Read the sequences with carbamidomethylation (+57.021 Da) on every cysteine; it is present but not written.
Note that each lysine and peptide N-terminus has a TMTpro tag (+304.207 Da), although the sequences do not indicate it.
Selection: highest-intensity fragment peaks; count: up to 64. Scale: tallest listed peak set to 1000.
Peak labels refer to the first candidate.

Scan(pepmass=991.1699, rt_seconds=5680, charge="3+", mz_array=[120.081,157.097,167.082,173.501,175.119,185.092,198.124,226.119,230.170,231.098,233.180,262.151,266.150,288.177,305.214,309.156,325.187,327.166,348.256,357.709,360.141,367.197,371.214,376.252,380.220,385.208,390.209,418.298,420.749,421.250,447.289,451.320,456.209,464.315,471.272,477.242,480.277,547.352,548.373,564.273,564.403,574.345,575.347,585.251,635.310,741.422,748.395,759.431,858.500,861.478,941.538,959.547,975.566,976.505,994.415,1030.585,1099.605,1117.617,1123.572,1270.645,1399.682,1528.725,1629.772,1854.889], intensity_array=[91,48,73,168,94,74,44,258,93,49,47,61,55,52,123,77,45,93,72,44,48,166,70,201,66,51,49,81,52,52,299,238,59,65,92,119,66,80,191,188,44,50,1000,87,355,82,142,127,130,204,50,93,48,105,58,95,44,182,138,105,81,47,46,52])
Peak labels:
ion	m/z
F immonium	120.08
int. PS-CO	157.10
int. PS-H2O	167.08
y1	175.12
int. PS	185.09
int. QP-CO	198.12
int. QP	226.12
int. TE	231.10
y2	262.15
cleaved tag	305.21
y6-H2O(2+)	309.16
int. PQT	327.17
a1	348.26
int. TEE	360.14
b1	376.25
int. PSVT	385.21
y3	390.21
b2	447.29
int. PQTE	456.21
y4	477.24
a3	547.35
y5	564.27
b3	575.35
int. PQTEE	585.25
y6	635.31
b5-H2O	741.42
y7	748.40
b5	759.43
b6	858.50
y8	861.48
b7-H2O	941.54
b7	959.55
y9	976.51
b8	1030.59
b9-H2O	1099.61
b9	1117.62
y10	1123.57
y11	1270.65
y12	1399.68
y13	1528.73
y14	1629.77
y16	1854.89
Peptide call: AAQPSVTASPQTEEFFDLIASSQSR
Confidence: 99%
Calculated monoisotopic mass: 2970.4895 Da
Mass error: -0.6 ppm
Share of listed intensity explained: 75%
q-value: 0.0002
Protein: G-protein-signaling modulator 1 (Gpsm1, Q9R080)
Taxon: Rattus norvegicus
Measured neutral mass: 2970.488 Da

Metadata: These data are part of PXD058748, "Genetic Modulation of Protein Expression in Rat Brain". The sample was taken from Rattus norvegicus. Conditions of this sample: material: whole brain. Digested with trypsin. These are HCD spectra acquired on Orbitrap Fusion.